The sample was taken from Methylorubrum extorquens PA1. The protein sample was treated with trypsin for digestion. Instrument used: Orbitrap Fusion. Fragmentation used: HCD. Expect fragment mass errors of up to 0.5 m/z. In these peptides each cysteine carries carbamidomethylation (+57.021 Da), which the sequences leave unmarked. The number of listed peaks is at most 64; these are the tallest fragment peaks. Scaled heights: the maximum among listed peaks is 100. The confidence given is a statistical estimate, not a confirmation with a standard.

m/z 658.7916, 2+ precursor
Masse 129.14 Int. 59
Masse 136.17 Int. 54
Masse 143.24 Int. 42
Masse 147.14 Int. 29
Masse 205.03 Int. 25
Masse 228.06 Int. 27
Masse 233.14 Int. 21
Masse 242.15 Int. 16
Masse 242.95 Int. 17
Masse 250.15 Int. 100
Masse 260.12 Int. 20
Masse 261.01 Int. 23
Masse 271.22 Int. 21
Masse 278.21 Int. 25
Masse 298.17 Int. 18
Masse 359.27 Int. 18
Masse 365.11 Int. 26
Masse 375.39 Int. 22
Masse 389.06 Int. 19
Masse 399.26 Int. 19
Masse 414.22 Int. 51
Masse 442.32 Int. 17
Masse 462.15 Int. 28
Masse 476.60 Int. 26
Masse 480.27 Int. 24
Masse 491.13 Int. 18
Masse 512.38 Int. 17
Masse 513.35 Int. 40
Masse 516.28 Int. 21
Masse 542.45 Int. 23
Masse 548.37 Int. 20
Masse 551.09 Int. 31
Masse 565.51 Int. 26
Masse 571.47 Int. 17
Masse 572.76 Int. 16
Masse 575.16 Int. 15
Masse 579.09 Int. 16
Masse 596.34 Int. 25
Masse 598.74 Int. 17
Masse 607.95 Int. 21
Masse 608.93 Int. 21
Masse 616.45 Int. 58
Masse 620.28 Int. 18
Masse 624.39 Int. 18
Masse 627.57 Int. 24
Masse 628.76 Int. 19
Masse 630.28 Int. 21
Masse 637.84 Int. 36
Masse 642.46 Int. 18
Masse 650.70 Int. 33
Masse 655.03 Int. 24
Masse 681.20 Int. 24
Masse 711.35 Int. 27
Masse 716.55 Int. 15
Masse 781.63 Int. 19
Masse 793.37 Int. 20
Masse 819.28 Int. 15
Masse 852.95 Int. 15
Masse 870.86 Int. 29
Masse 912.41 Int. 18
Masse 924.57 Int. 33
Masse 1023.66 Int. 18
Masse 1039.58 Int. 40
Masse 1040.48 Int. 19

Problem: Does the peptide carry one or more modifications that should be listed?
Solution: No modification to report.

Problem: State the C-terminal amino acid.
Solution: Lysine, i.e. K.

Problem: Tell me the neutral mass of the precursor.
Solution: Subtract 1.00728 from the m/z and multiply the result by 2: 1315.569 Da.

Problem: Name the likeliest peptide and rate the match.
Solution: NYDSNNFSDLK
Chance of being right: 99%

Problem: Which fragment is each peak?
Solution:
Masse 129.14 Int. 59 y1-18
Masse 136.17 Int. 54 imm(Y)
Masse 143.24 Int. 42 ?
Masse 147.14 Int. 29 y1
Masse 205.03 Int. 25 ?
Masse 228.06 Int. 27 ?
Masse 233.14 Int. 21 ?
Masse 242.15 Int. 16 ?
Masse 242.95 Int. 17 ?
Masse 250.15 Int. 100 a2
Masse 260.12 Int. 20 ?
Masse 261.01 Int. 23 ?
Masse 271.22 Int. 21 ?
Masse 278.21 Int. 25 b2
Masse 298.17 Int. 18 ?
Masse 359.27 Int. 18 ?
Masse 365.11 Int. 26 ?
Masse 375.39 Int. 22 y3
Masse 389.06 Int. 19 ?
Masse 399.26 Int. 19 ?
Masse 414.22 Int. 51 ?
Masse 442.32 Int. 17 ?
Masse 462.15 Int. 28 ?
Masse 476.60 Int. 26 ?
Masse 480.27 Int. 24 b4
Masse 491.13 Int. 18 ?
Masse 512.38 Int. 17 ?
Masse 513.35 Int. 40 ?
Masse 516.28 Int. 21 ?
Masse 542.45 Int. 23 ?
Masse 548.37 Int. 20 ?
Masse 551.09 Int. 31 ?
Masse 565.51 Int. 26 ?
Masse 571.47 Int. 17 ?
Masse 572.76 Int. 16 ?
Masse 575.16 Int. 15 ?
Masse 579.09 Int. 16 ?
Masse 596.34 Int. 25 ?
Masse 598.74 Int. 17 ?
Masse 607.95 Int. 21 ?
Masse 608.93 Int. 21 ?
Masse 616.45 Int. 58 ?
Masse 620.28 Int. 18 ?
Masse 624.39 Int. 18 ?
Masse 627.57 Int. 24 ?
Masse 628.76 Int. 19 ?
Masse 630.28 Int. 21 ?
Masse 637.84 Int. 36 ?
Masse 642.46 Int. 18 ?
Masse 650.70 Int. 33 p-17^2
Masse 655.03 Int. 24 ?
Masse 681.20 Int. 24 ?
Masse 711.35 Int. 27 ?
Masse 716.55 Int. 15 ?
Masse 781.63 Int. 19 ?
Masse 793.37 Int. 20 ?
Masse 819.28 Int. 15 ?
Masse 852.95 Int. 15 ?
Masse 870.86 Int. 29 ?
Masse 912.41 Int. 18 ?
Masse 924.57 Int. 33 y8
Masse 1023.66 Int. 18 ?
Masse 1039.58 Int. 40 y9
Masse 1040.48 Int. 19 ?

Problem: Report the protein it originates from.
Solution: Methanol dehydrogenase, alpha subunit (mxaF, A0A1P8QPB7), residues 47 to 57 (not unique: other genes encoding it, 1).

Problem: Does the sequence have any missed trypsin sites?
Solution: Count: 0.